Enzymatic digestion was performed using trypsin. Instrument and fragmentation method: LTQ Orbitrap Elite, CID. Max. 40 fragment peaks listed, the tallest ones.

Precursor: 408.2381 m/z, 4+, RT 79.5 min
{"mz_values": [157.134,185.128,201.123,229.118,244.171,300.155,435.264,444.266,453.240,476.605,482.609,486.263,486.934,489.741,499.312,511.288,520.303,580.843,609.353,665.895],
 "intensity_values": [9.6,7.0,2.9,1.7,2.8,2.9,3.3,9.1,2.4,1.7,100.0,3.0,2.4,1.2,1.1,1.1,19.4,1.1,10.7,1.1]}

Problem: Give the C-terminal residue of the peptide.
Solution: Lysine (K)

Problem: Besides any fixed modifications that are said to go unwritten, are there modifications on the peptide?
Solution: Modifications to report: none.

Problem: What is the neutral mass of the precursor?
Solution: 1628.923 Da, found by subtracting 1.00728 from the m/z and multiplying the difference by 4.

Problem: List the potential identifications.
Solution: {"ALDLGYKPGVEAIRK": 0.99}

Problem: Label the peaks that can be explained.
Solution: 482.609 -> y13^3, 520.303 -> y14^3, 609.353 -> y11^2, 157.134 -> a2, 444.266 -> y12^3, 185.128 -> b2, 435.264 -> y8^2, 201.123 -> LD-CO internal, 300.155 -> b3, 244.171 -> y4^2, 229.118 -> LD internal, 499.312 -> y9^2, 580.843 -> y10^2, 665.895 -> y12^2

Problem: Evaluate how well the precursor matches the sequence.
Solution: The calculated value is m/z 408.2385, and the resulting error is -1.0 ppm.

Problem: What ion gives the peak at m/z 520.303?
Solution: Identity of m/z 520.303: y14^3 - the last 14 residues (LDLGYKPGVEAIRK), charge 3+.

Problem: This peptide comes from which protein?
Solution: NADH-ubiquinone oxidoreductase 75 kDa subunit, mitochondrial (Ndufs1, Q91VD9), residues 525 to 539.

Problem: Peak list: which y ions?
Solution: y4, y8, y9, y10, y11, y12, y13 and y14.